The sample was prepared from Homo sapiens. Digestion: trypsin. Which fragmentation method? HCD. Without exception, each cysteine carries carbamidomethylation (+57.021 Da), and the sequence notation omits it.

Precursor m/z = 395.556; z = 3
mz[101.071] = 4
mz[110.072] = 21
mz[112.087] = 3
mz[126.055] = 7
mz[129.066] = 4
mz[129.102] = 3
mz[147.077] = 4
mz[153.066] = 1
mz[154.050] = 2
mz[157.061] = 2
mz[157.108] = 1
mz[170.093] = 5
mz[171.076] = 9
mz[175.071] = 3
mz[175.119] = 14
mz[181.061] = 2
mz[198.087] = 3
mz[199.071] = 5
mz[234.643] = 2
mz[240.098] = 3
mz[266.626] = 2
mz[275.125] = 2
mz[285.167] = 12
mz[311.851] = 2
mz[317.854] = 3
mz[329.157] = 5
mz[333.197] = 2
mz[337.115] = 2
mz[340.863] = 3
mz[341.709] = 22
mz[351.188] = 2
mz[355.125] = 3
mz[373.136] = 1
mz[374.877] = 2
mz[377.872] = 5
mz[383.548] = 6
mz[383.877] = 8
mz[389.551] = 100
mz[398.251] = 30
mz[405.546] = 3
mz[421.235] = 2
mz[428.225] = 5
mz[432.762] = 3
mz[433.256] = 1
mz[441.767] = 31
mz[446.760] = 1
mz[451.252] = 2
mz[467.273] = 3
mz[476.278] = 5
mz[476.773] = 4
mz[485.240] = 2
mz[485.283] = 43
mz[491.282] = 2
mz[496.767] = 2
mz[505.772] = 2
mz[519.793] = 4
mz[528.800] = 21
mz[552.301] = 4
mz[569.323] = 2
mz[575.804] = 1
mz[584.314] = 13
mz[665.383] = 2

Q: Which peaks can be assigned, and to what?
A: [(175.12, "y1 +R"), (234.64, "y3^2 +HR"), (569.32, "y4 +T"), (285.17, "y4^2"), (341.71, "y5^2 +I"), (398.25, "y6^2 +L"), (441.77, "y7^2 +S"), (485.28, "y8^2 +S"), (528.80, "y9^2 +S"), (505.77, "b9^2"), (157.11, "y1-H2O"), (451.25, "y3-NH3"), (552.30, "y4-NH3"), (665.38, "y5-NH3"), (333.20, "y5-NH3^2"), (432.76, "y7-H2O^2"), (433.26, "y7-NH3^2"), (476.28, "y8-H2O^2"), (476.77, "y8-NH3^2"), (519.79, "y9-H2O^2"), (198.09, "b2-H2O"), (199.07, "b2-NH3"), (373.14, "b4-NH3"), (485.24, "b5-H2O"), (496.77, "b9-H2O^2"), (101.07, "a1"), (389.55, "prec-H2O^3"), (147.08, "int(SS-CO)"), (157.06, "int(SS-H2O)"), (175.07, "int(SS)"), (110.07, "imm H"), (112.09, "imm R-NH3")]

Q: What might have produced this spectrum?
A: QSSSLITHRR, probability 0.99